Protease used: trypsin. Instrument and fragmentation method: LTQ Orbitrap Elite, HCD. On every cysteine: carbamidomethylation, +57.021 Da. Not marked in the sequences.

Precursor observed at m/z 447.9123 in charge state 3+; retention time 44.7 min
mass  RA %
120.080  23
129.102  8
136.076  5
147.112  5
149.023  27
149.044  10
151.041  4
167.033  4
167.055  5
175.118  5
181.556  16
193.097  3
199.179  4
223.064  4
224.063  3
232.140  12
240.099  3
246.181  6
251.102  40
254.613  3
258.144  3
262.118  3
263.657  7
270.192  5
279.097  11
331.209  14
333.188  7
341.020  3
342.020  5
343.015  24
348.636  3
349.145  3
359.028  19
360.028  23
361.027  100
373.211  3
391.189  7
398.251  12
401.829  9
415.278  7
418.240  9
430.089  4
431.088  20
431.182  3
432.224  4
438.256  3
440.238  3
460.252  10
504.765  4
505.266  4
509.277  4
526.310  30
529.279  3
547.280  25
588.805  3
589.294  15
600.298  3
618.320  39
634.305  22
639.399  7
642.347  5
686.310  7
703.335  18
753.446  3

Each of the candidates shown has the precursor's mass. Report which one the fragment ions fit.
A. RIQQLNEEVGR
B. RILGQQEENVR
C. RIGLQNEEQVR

A, peptide RIQQLNEEVGR. Compare the matched b and y ions: 12 for A, 2 for B and 2 for C.

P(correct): 99%
Identified fragments:
175.118,y1
232.140,y2
263.657,b4++
270.192,b2
331.209,y3
398.251,b3
460.252,y4
509.277,b4-NH3
526.310,b4
547.280,b9-NH3++
589.294,y5
639.399,b5
686.310,y6-NH3
703.335,y6
753.446,b6